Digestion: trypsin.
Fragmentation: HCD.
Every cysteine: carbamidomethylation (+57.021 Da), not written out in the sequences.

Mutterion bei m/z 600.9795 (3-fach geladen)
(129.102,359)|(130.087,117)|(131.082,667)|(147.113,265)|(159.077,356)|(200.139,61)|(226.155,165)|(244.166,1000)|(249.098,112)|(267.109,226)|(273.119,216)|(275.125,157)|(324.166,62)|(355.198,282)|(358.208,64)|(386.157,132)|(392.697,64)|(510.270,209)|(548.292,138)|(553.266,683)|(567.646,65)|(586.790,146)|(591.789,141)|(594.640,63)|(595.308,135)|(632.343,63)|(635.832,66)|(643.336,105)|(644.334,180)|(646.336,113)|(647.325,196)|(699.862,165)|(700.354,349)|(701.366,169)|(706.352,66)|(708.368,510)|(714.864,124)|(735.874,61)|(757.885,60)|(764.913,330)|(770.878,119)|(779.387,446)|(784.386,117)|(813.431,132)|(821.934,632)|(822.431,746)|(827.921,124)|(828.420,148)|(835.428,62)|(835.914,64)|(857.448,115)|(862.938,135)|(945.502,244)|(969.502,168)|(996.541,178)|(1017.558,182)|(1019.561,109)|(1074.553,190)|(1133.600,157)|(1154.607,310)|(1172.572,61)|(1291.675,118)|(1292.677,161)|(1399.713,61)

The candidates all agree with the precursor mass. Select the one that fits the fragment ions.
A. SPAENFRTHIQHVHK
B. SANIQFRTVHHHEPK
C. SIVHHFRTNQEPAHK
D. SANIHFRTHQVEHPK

Option B. Count the b and y ions that match: 3 for A, 21 for B, 3 for C and 13 for D.

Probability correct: 99%
Peaks accounted for: 129.102 y1-H2O, 130.087 y1-NH3, 131.082 a2, 147.113 y1, 159.077 b2, 226.155 y2-H2O, 244.166 y2, 249.098 internal-HE-H2O, 267.109 internal-HE, 273.119 b3, 275.125 internal-HH, 324.166 y5++, 355.198 y3-H2O, 392.697 y6++, 510.270 y4, 548.292 y13+++, 595.308 precursor-NH3+++, 635.832 y10-NH3++, 644.334 y10++, 646.336 b11++, 647.325 y5, 699.862 y11-NH3++, 706.352 b12-NH3++, 708.368 y11++, 714.864 b12++, 764.913 y12++, 770.878 b13-NH3++, 779.387 b13++, 784.386 y6, 821.934 y13++, 822.431 y13++ iso1, 827.921 b14++, 828.420 b14++ iso1, 857.448 y14++, 1017.558 b9, 1154.607 b10, 1291.675 b11, 1292.677 b11 iso1